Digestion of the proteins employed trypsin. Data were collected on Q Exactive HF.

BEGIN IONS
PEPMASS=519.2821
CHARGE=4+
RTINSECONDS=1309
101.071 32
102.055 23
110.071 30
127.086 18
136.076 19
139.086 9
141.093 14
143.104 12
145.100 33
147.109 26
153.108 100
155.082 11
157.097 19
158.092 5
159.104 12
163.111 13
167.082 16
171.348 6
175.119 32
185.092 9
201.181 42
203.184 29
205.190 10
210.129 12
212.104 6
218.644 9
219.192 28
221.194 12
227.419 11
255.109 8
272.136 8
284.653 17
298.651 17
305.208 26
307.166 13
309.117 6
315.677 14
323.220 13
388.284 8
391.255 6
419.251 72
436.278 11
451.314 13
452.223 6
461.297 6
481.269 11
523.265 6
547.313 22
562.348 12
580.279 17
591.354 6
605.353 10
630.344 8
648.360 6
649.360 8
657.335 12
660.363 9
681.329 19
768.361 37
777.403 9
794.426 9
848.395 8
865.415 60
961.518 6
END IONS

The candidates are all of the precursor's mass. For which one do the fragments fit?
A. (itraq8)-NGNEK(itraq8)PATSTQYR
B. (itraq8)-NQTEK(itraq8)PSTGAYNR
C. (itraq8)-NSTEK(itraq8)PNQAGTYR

Candidate B, (itraq8)-NQTEK(itraq8)PSTGAYNR. Tally of matched b and y ions: 2 for A, 13 for B and 2 for C.

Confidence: 0.99
Ion assignments: 101.071 imm. Q, 102.055 imm. E, 136.076 imm. Y, 158.092 y1-17, 175.119 y1, 272.136 y2-17, 391.255 a1, 419.251 b1, 452.223 y3, 523.265 y4, 547.313 b2, 580.279 y5, 605.353 b5(2+), 630.344 b3-18, 648.360 b3, 649.360 y9(2+), 681.329 y6, 768.361 y7, 777.403 b4, 848.395 y8-17, 865.415 y8